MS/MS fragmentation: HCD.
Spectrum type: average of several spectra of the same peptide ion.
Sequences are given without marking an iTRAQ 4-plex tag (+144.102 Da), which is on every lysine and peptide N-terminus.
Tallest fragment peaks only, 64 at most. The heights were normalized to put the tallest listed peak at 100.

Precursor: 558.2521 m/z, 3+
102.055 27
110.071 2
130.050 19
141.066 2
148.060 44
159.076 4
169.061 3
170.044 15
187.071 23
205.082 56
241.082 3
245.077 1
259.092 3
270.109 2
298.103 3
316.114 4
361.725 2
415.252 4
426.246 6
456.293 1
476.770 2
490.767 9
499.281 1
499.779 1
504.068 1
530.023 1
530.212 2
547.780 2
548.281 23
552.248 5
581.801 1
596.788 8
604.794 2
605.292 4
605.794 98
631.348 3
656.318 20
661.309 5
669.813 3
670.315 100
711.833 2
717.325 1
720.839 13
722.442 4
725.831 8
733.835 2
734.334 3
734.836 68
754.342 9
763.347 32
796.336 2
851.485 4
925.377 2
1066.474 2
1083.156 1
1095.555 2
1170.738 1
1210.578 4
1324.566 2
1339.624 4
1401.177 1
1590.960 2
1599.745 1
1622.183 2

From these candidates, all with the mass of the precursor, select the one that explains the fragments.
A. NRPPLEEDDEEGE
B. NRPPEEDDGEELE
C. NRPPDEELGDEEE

Option A.

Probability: 99%
Annotation:
102.055 → imm(E)
130.050 → y1-H2O
148.060 → y1
187.071 → y2-H2O
205.082 → y2
241.082 → internal EE-H2O
245.077 → internal ED
259.092 → internal EE
316.114 → y3-H2O
361.725 → b5 2+
415.252 → b2
426.246 → b6 2+
490.767 → b7 2+
548.281 → b8 2+
552.248 → prec-H2O 3+
596.788 → b9-H2O 2+
605.794 → b9 2+
661.309 → b10-H2O 2+
670.315 → b10 2+
722.442 → b5
725.831 → b11-H2O 2+
734.836 → b11 2+
754.342 → b12-H2O 2+
763.347 → b12 2+
851.485 → b6
1095.555 → b8
1210.578 → b9
1339.624 → b10